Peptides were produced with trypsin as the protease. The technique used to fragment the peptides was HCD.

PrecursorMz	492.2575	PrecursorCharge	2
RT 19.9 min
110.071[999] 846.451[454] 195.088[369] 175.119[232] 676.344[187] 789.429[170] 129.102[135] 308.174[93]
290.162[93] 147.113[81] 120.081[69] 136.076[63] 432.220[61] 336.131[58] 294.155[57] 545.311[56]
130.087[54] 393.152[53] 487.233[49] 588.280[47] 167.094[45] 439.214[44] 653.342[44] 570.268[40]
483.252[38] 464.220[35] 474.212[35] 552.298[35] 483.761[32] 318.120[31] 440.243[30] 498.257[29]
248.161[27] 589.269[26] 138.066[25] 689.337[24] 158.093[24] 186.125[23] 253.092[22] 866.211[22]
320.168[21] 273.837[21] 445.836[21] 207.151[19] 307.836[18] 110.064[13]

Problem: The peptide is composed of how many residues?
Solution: Number of residues: 9.

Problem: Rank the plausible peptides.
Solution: HGIMIAADR
Confidence: high
Other candidates: none in contention

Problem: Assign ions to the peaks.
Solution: imm(H) 110.071, y1-NH3 158.093, a2 167.094, y1 175.119, b2 195.088, b3-H2O 290.162, b3 308.174, y4 432.220, b4 439.214, parent-H2O^2 483.252, y5 545.311, b5 552.298, y6 676.344, y7 789.429, y8 846.451

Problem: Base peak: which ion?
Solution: m/z 110.071 is labelled imm(H), which refers to the immonium ion of histidine.

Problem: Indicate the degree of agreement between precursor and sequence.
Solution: We calculate m/z 492.2582, so the error is -1.4 ppm.

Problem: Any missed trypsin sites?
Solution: Zero missed sites.

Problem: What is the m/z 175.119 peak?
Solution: The ion observed at m/z 175.119 is y1. It represents the last residue (R), charge 1+.